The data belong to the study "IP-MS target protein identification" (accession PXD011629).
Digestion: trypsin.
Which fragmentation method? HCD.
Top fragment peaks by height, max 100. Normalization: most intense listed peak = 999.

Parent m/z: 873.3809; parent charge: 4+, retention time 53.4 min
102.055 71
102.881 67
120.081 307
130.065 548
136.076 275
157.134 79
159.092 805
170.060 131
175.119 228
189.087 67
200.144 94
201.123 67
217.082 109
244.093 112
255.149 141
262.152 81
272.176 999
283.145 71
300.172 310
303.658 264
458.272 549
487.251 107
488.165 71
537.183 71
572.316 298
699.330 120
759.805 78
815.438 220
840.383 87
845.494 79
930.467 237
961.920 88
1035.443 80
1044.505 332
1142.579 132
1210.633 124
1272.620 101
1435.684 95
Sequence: WILDTDTFNEWM[Oxidation]NEEDYEVNDDKNPVSR
ID confidence: 0.90
Competing matches: none close
PTMs: oxidation on M12 | Chemical formula: C151H216N38O56S | Monoisotopic mass: 3489.4943 Da | Explained intensity: 73% | Bonds covered: 13 of 27 | From protein: SWI/SNF complex subunit SMARCC2 (SMARCC2, Q8TAQ2) | Precursor neutral mass: 3489.494 Da | Residues whose order the peaks leave open: W1-I2, L3-W11, N13-E14, E15-D16, E18-V19, D22-K23, P25-V26
Interpreted peaks:
102.055 imm. E
120.081 imm. F
136.076 imm. Y
159.092 imm. W
175.119 y1
189.087 DT-CO internal
217.082 DT internal
244.093 NE internal
262.152 y2
272.176 a2
300.172 b2
458.272 y4
488.165 NEED internal
537.183 EEDY internal
572.316 y5
815.438 y7
840.383 y14^2
930.467 y8
961.920 y16^2
1035.443 y17^2
1044.505 y9
1272.620 y11
1435.684 y12